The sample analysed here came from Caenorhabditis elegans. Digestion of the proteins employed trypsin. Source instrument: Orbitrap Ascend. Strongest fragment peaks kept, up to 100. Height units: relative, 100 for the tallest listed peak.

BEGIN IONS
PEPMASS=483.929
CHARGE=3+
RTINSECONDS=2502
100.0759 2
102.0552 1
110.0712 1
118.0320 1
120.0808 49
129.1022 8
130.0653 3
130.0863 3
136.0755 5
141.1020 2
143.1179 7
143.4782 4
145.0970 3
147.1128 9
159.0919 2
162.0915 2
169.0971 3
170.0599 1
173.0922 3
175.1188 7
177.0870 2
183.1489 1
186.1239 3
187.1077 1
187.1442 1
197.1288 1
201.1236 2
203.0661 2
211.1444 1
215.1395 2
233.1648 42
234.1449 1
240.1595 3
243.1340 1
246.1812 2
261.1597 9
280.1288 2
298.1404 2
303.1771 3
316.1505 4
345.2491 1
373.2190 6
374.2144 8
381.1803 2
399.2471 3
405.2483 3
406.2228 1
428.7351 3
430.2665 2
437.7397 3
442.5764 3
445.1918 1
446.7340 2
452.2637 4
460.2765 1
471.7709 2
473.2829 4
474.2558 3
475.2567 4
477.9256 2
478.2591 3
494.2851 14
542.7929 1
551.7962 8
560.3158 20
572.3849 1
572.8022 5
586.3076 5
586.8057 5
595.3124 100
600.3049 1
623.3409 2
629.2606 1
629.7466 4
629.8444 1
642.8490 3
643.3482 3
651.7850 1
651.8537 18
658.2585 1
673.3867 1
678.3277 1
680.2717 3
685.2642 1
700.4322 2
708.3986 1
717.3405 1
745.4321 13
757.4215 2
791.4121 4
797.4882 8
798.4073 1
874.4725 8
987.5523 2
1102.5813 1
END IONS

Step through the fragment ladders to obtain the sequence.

Taking the precursor at m/z 483.929 with its charge of 3+, we get a neutral mass of 1448.765 Da.

y-ion ladder, read starting at the C-terminus, from H2O plus a proton (19.018):
y1 175.1188: +156.1010 = R
y2 303.1771: +128.0583 = Q
y3 374.2144: +71.0373 = A
y4 473.2829: +99.0685 = V
y5 560.3158: +87.0329 = S
y6 745.4321: +185.1163 = K(+57.02)
y7 874.4725: +129.0404 = E
y8 987.5523: +113.0798 = L/I
y9 1102.5813: +115.0290 = D
Intact peptide (MH+) less the final y ion: 347.19 = unidentified residues

Combined: (347.19 Da)DLEK[Carbamidomethyl]SVAQR. These steps give only the mass of each gap. L is written for L/I.

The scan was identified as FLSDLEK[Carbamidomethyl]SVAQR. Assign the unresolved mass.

FLS weighs 347.185, for the gap of 347.19.
Calculated mass 1448.762 Da; observed 1448.765 Da.

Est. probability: 0.90
Fragment annotation:
595.3124 → y10++
120.0808 → immonium F
233.1648 → a2
560.3158 → y5
651.8537 → y11++
494.2851 → y8++
745.4321 → y6
261.1597 → b2
874.4725 → y7
551.7962 → y9++
374.2144 → y3
175.1188 → y1
373.2190 → y6++
586.8057 → y10-H2O++ isotope
586.3076 → y10-H2O++
473.2829 → y4
316.1505 → internal-LSD
437.7397 → y7++
643.3482 → y11-H2O++ isotope
478.2591 → parent-H2O+++ isotope
169.0971 → internal-SV-H2O
642.8490 → y11-H2O++
428.7351 → y7-H2O++
303.1771 → y2
477.9256 → parent-H2O+++
987.5523 → y8
298.1404 → internal-LSD-H2O
203.0661 → internal-SD
201.1236 → internal-LS
215.1395 → internal-LE-CO
187.1077 → internal-SV
1102.5813 → y9
243.1340 → internal-LE
102.0552 → immonium E
445.1918 → internal-SDLE
542.7929 → y9-H2O++